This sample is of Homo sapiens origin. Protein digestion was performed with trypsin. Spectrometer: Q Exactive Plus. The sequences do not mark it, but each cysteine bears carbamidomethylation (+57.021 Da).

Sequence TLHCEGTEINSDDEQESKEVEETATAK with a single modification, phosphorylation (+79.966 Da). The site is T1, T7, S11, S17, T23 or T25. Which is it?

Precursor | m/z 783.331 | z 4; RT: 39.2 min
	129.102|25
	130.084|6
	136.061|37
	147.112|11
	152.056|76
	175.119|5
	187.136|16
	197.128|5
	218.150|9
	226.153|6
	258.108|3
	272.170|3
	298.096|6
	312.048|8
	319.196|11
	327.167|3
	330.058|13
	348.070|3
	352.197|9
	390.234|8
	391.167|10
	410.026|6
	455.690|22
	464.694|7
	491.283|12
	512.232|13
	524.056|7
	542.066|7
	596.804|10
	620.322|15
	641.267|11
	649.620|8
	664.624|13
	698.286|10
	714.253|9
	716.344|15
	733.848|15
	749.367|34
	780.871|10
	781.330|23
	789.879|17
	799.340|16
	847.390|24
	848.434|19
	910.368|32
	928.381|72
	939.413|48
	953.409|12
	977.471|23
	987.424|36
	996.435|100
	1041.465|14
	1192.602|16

The position is S11, as in TLHCEGTEINS[Phospho]DDEQESKEVEETATAK. Checked against b7 at 799.340, b8 at 928.381 and b9 at 1041.465: S11 fits, no fit for T7. y14^2+ at 789.879, y15^2+ at 847.390 and y11 at 1192.602: consistent with S11, not with S17. Supporting ion data: b7 at 799.340, b8 at 928.381 and b9 at 1041.465. Fit: S11, not T1.

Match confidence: 98%
Fragment annotation: y1 at 147.112, y2 at 218.150, y3 at 319.196, y4 at 390.234, y5 at 491.283, y6 at 620.322, y7 at 749.367, y8 at 848.434, y9 at 977.471, y11 at 1192.602, y11^2+ at 596.804, y14^2+ at 789.879, y15^2+ at 847.390, b3 at 352.197, b4 at 512.232, b5 at 641.267, b6 at 698.286, b7 at 799.340, b8 at 928.381, b8^2+ at 464.694, b9 at 1041.465, y1-H2O at 129.102, y1-NH3 at 130.084, y13-H2O^2+ at 716.344, y14-H2O^2+ at 780.871, y17-H3PO4^2+ at 939.413, y18-H3PO4^2+ at 996.435, b2-H2O at 197.128, b7-H2O at 781.330, b7-H2O^2+ at 391.167, b8-H2O at 910.368, b8-H2O^2+ at 455.690, internal EQ at 258.108, internal HC at 298.096